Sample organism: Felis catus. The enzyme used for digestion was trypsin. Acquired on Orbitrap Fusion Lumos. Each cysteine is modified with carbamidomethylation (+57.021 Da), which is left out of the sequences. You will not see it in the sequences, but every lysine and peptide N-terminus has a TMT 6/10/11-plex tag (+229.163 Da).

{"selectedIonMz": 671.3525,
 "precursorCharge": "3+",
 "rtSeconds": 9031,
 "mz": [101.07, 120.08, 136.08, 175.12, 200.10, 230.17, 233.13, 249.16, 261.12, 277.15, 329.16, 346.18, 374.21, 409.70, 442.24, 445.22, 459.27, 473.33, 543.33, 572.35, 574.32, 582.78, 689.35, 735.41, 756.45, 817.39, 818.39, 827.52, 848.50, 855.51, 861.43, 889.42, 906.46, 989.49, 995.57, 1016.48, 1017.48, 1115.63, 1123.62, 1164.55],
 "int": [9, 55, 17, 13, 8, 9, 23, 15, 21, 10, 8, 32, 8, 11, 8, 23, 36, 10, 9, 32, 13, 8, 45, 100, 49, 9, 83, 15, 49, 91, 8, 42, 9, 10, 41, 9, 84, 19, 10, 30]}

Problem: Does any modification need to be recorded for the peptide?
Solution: Modifications to report: none.

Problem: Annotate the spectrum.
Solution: 175.12 -> y1 +R, 346.18 -> y3 +GN, 459.27 -> y4 +L, 572.35 -> y5 +I, 735.41 -> y6 +Y, 848.50 -> y7 +I, 995.57 -> y8 +F, 1123.62 -> y9 +Q, 574.32 -> b3 +WGT, 689.35 -> b4 +D, 818.39 -> b5 +E, 889.42 -> b6 +A, 1017.48 -> b7 +Q, 1164.55 -> b8 +F, 329.16 -> y3-NH3, 442.24 -> y4-NH3, 861.43 -> a6, 989.49 -> a7, 200.10 -> internal AQ, 249.16 -> internal IY-CO, 277.15 -> internal IY, 101.07 -> imm. Q, 120.08 -> imm. F, 136.08 -> imm. Y, 230.17 -> whole tag

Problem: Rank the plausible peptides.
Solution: WGTDEAQFIYILGNR [very high, 99%]

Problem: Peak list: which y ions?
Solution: y1, y3, y4, y5, y6, y7, y8 and y9.

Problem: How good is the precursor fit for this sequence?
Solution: m/z calculated: 671.3528. Resulting error: -0.5 ppm.

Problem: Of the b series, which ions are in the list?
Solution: b3, b4, b5, b6, b7 and b8.